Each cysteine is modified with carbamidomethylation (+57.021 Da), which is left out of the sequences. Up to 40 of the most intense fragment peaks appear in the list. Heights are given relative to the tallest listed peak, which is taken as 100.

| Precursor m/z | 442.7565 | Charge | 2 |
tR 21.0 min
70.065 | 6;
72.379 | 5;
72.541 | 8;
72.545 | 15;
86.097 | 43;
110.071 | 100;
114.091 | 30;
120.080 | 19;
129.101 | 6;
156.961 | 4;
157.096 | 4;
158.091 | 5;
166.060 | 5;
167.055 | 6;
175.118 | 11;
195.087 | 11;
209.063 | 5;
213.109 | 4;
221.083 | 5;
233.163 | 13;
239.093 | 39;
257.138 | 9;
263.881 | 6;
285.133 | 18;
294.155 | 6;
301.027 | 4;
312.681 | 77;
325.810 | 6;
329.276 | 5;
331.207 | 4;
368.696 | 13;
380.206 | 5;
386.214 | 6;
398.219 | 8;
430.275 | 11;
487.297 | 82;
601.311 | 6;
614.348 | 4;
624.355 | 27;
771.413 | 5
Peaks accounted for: 110.071: immonium H; 487.297: y5+; 312.681: y6++; 86.097: immonium L/I; 624.355: y6+; 120.080: immonium F; 285.133: internal FH; 233.163: a2+; 195.087: internal HG; 175.118: y1+; 430.275: y4+; 257.138: internal FH-CO; 398.219: b3+; 294.155: internal HGV; 386.214: y7++; 129.101: internal GV-CO; 380.206: b3-H2O+; 158.091: y1-NH3+; 157.096: internal GV; 331.207: y3+
Best hit: IFHGVVGR - high, 99%
Precursor error: -4.9 ppm | Intensity explained: 72% | Protein match: Protein TolQ (tolQ, A0A0K2GHI7) | Taxon: Nitrospira moscoviensis | Neutral mass: 883.498 Da | Order not shown by the fragments: V6-G7

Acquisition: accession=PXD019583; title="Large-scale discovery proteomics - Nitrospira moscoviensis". Species sampled: Nitrospira moscoviensis. Sample conditions: run type: fraction series; strain: M-1; genome: NZ_CP011801.1; material: cells; medium: NOB mineral salts medium with nitrite; setting: membrane bioreactor, steady state; extract: soluble protein fraction, high pH reversed-phase fractionated; fraction: high pH fraction 7. Enzyme used for proteolysis: trypsin. MS instrument: Q Exactive.